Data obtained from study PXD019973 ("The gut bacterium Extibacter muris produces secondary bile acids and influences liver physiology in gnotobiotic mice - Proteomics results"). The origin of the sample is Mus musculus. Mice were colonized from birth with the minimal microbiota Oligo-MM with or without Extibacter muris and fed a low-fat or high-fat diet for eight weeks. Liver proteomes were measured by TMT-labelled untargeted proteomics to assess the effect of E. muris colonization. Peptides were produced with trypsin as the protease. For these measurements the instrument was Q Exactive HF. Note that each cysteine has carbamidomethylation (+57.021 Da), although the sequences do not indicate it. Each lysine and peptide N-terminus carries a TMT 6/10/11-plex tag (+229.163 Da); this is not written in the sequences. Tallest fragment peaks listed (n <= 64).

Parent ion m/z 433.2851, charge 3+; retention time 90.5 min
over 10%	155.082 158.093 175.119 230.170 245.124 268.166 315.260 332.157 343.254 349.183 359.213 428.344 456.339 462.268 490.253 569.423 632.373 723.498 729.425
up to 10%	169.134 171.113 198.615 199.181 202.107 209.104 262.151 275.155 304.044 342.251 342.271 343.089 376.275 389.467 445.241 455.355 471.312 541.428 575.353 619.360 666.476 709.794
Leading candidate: LILPGLISSR
Probability correct: 99%
Alternatives: none
Modified residues: only the fixed ones; Calculated mass: 1296.8332 Da; Precursor mass error: +0.2 ppm; Cleavages seen: 9 of 9; Residues the ladder does not order: none
Peaks accounted for: int. PG = 155.082; y(1)-17 = 158.093; int. GL = 171.113; y(1) = 175.119; tag ion = 230.170; y(2)-17 = 245.124; y(2) = 262.151; int. LPG = 268.166; a(1) = 315.260; y(3)-17 = 332.157; b(1) = 343.254; y(3) = 349.183; a(2) = 428.344; y(4)-17 = 445.241; b(2) = 456.339; y(4) = 462.268; a(3) = 541.428; b(3) = 569.423; y(5) = 575.353; y(6) = 632.373; b(4) = 666.476; b(5) = 723.498; y(7) = 729.425